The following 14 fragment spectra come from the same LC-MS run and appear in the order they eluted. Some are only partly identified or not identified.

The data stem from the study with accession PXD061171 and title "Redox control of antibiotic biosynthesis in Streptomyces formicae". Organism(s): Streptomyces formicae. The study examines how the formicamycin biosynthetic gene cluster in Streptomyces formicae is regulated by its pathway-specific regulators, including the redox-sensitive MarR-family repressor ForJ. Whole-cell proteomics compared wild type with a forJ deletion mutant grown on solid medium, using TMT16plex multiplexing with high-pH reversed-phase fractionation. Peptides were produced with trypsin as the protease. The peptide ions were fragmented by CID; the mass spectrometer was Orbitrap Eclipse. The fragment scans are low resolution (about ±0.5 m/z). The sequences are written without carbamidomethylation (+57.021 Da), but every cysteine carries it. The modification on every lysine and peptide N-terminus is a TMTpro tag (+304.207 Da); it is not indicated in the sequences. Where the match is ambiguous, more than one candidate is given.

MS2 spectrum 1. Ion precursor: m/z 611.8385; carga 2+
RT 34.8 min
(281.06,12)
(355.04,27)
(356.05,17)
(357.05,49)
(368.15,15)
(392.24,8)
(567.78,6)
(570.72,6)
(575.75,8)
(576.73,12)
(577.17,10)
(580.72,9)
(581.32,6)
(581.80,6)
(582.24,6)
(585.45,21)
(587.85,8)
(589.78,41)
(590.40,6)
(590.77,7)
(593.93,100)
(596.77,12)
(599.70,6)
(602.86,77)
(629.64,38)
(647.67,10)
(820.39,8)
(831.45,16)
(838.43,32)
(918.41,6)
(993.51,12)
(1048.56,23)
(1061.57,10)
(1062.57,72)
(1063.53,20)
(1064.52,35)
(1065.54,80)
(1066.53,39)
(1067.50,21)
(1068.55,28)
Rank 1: SGGGSSTPIR
Reliability: moderate
Close rivals: none close
Assignments:
* 368.15 = y(3)-NH3
* 392.24 = b(1)
* 602.86 = p-H2O(2+)
* 820.39 = b(7)-H2O
* 831.45 = y(9)
* 838.43 = b(7)
* 918.41 = b(8)-NH3
* 1048.56 = b(9)

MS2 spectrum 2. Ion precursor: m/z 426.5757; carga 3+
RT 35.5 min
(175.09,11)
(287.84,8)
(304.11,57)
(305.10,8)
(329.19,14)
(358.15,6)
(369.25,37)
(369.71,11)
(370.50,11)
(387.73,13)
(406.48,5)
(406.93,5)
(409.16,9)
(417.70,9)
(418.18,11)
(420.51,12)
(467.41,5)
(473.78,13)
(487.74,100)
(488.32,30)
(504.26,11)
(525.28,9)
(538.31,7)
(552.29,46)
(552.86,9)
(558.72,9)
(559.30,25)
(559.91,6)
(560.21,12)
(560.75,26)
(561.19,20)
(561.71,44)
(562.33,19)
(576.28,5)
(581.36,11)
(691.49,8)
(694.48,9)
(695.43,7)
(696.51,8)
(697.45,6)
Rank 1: LRAEAEER
Reliability: low
Close rivals: none close
Assignments:
* 175.09 = y(1)
* 304.11 = y(2)
* 387.73 = b(4)(2+)
* 418.18 = b(1)
* 487.74 = b(6)(2+)
* 504.26 = y(4)
* 552.29 = b(7)(2+)

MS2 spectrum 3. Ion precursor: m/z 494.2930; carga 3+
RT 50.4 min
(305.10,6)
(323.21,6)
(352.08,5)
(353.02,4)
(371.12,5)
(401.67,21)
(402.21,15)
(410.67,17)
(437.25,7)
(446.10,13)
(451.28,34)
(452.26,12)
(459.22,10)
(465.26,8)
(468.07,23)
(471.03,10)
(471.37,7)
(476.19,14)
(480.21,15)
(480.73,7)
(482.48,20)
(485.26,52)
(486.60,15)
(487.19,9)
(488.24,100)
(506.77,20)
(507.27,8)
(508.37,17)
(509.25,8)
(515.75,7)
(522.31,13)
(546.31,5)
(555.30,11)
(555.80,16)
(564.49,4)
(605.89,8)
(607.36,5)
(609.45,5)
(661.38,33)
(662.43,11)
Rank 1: AGIDPNSAK
Reliability: low
Close rivals: none close
Assignments:
* 410.67 = y(5)(2+)
* 451.28 = y(1)
* 452.26 = y(1) 13C
* 480.21 = b(7)(2+)
* 488.24 = p-H2O(3+)
* 522.31 = y(2)
* 546.31 = b(3)
* 609.45 = y(3)
* 661.38 = b(4)
* 662.43 = b(4) 13C

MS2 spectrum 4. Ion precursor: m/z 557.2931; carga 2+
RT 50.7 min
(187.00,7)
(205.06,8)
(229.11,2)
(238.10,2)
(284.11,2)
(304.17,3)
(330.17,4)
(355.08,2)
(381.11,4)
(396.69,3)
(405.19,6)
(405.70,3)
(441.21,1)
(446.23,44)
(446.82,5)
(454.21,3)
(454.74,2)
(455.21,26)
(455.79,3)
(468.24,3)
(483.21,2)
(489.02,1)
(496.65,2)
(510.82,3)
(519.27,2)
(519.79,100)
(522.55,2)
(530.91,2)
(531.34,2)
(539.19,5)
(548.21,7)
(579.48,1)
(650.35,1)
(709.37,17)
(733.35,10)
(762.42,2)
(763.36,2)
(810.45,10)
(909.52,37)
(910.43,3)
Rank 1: SM[+15.9949]GITVEG
Reliability: high
Close rivals: none close
Chemical formula: C40[13C]7H81N9[15N]2O17S; Explained intensity: 30%
Assignments:
* 187.00 = y(2)-H2O
* 205.06 = y(2)
* 304.17 = y(3)
* 405.19 = y(4)
* 539.19 = b(2)
* 548.21 = p-H2O(2+)
* 709.37 = b(4)
* 810.45 = b(5)
* 909.52 = b(6)
* 910.43 = b(6) 13C

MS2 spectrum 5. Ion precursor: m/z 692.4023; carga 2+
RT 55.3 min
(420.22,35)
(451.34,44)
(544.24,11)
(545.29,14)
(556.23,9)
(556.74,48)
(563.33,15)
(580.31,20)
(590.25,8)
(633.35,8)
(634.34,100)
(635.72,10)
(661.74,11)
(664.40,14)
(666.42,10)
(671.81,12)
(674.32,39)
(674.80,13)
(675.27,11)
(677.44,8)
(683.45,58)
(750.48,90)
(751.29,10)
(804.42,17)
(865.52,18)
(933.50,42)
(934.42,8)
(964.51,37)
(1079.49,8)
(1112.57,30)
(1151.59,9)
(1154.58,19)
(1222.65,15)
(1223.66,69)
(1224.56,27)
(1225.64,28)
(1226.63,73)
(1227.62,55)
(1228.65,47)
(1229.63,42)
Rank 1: DVLGDEK
Reliability: low
Close rivals: none close
Assignments:
* 420.22 = b(1)
* 451.34 = y(1)
* 563.33 = y(2)-NH3
* 580.31 = y(2)
* 677.44 = y(3)-H2O
* 683.45 = p-H2O(2+)
* 804.42 = b(5)
* 865.52 = y(5)
* 933.50 = b(6)
* 934.42 = b(6) 13C
* 964.51 = y(6)

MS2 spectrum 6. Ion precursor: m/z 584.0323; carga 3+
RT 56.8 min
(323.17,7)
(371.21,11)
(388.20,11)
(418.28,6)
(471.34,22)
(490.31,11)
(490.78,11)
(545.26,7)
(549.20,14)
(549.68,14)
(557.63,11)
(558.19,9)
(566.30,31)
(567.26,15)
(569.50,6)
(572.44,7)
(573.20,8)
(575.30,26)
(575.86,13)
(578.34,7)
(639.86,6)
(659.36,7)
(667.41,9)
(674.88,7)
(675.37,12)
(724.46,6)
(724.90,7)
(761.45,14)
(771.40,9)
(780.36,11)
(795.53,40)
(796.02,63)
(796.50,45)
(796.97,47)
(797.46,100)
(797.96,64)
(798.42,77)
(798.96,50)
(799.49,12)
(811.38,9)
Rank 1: LKEGQIAVAGR
Reliability: very low
Close rivals: none close
Assignments:
* 418.28 = b(1)
* 490.31 = b(3)(2+)
* 578.34 = p-H2O(3+)
* 675.37 = b(7)(2+)
* 724.46 = b(8)(2+)
* 771.40 = y(8)

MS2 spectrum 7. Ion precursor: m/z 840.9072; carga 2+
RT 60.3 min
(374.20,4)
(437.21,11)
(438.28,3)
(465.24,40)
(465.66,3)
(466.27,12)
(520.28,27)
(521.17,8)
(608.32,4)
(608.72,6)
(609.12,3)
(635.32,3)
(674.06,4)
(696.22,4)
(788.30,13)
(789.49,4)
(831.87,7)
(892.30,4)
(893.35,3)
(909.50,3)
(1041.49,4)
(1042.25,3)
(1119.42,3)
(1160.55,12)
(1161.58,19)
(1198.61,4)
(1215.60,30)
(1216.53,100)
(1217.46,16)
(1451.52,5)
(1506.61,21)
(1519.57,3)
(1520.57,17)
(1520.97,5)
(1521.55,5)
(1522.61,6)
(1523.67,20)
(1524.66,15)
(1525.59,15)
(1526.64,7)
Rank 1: unknown

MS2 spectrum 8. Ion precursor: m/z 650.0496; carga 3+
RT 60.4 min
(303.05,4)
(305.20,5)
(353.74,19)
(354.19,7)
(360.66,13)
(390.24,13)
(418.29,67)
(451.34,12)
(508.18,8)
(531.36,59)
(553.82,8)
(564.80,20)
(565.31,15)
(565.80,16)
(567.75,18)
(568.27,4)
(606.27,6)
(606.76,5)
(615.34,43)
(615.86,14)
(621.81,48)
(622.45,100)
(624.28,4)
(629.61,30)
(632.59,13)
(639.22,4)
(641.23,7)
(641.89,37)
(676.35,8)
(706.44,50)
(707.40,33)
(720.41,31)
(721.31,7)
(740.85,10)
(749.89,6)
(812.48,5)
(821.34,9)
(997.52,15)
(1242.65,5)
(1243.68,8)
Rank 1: none found

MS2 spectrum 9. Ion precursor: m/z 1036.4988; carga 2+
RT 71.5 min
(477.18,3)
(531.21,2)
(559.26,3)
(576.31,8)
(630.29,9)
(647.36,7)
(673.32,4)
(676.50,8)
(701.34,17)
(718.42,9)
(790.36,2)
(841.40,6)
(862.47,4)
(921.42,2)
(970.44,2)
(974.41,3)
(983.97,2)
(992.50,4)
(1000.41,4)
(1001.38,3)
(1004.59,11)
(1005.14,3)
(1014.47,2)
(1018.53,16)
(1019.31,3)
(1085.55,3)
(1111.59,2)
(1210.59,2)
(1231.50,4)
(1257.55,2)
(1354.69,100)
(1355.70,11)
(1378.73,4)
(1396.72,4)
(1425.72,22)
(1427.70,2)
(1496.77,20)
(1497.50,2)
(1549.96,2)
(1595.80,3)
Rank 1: unknown

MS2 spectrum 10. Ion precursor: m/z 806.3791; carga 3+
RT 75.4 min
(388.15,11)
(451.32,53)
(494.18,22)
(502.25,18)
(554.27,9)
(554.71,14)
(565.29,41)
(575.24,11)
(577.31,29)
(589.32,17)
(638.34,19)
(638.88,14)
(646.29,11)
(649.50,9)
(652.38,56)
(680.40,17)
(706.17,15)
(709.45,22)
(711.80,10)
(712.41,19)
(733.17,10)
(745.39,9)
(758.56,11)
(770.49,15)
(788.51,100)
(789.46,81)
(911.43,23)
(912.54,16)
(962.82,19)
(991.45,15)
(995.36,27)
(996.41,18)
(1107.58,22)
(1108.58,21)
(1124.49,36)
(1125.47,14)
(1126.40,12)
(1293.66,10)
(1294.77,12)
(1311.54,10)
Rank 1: SIAYDGPVSVEWEDAGM[+15.9949]DR
Reliability: moderate
Close rivals: SIGYDGPISVEWEDAGM[+15.9949]DR (very low)
Assignments, taking the likeliest candidate:
* 494.18 = y(4)
* 565.29 = y(5)
* 638.34 = b(10)-H2O(2+)
* 680.40 = y(6)
* 711.80 = b(11)(2+)
* 911.43 = b(6)
* 912.54 = b(6) 13C
* 962.82 = b(15)(2+)
* 991.45 = b(16)(2+) or b(7)-NH3
* 995.36 = y(8)
* 996.41 = y(8) 13C
* 1107.58 = b(8)
* 1124.49 = y(9)
* 1125.47 = y(9) 13C
* 1293.66 = b(10)

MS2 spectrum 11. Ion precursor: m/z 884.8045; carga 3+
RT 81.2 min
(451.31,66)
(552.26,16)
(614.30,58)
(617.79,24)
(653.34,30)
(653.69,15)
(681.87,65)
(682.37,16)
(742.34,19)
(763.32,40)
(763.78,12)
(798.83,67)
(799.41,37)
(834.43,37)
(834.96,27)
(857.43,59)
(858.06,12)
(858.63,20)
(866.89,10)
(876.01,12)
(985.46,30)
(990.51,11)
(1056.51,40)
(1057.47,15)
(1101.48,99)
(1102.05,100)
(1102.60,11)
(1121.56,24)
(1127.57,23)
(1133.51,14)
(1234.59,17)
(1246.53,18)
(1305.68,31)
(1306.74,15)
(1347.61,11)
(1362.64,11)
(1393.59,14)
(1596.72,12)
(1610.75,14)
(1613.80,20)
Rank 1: none found

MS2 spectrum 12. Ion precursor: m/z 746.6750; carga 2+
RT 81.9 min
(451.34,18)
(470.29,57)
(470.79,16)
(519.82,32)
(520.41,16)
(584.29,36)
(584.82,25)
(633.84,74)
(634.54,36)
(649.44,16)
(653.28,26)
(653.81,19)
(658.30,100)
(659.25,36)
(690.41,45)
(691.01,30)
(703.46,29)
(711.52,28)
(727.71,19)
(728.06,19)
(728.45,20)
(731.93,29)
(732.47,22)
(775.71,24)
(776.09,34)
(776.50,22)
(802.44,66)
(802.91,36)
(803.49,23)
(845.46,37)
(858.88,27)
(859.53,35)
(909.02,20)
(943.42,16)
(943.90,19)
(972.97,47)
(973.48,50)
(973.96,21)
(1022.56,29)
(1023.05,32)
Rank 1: no confident match

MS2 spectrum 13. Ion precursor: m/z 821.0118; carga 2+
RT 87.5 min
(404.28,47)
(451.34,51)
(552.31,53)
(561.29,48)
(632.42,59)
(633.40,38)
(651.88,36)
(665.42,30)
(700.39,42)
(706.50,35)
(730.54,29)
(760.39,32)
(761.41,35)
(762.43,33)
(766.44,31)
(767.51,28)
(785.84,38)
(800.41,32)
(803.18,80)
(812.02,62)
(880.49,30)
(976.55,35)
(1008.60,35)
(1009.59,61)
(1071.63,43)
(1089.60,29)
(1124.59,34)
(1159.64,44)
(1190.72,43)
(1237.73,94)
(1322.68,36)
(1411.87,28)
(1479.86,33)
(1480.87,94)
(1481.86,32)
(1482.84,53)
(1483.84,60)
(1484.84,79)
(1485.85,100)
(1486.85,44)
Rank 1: unidentified

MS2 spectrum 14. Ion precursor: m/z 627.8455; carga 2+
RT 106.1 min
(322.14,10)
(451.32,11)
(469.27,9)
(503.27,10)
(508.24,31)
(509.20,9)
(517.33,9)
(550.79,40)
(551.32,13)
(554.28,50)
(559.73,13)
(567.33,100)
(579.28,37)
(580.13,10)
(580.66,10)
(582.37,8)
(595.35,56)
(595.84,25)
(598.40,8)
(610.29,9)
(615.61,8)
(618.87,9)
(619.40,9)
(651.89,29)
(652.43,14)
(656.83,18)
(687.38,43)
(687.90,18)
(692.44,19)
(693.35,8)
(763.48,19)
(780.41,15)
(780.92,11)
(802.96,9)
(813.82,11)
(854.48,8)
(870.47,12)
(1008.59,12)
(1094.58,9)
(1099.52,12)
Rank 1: not identified